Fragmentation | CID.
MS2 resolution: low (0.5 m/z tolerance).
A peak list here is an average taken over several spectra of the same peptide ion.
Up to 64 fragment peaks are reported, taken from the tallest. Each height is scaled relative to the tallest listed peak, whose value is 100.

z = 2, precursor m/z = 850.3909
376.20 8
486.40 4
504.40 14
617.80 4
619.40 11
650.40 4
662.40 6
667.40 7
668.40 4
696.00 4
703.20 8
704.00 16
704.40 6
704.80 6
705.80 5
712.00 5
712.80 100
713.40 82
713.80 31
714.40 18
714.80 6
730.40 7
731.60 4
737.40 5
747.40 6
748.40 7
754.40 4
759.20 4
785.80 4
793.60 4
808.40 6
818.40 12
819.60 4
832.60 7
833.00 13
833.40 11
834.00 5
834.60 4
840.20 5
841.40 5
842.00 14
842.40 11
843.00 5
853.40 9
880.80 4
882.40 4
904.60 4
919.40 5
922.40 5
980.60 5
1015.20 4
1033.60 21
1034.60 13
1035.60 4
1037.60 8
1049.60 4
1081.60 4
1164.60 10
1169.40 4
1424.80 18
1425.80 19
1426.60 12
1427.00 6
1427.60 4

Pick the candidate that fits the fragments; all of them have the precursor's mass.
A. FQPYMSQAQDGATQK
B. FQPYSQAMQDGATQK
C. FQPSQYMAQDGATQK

A - FQPYMSQAQDGATQK.

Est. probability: 0.99
Peak assignments: 376.20 is y3, 486.40 is y5-H2O, 504.40 is y5, 619.40 is y6, 650.40 is b5-NH3, 667.40 is b5, 704.00 is y13-H2O++, 712.80 is y13++, 730.40 is y7-NH3, 731.60 is y7-NH3 13C, 737.40 is b6-NH3, 747.40 is y7, 754.40 is b6, 818.40 is y8, 819.60 is y8 13C, 882.40 is b7, 1033.60 is y10, 1034.60 is y10 13C, 1081.60 is b9, 1164.60 is y11, 1424.80 is y13, 1425.80 is b13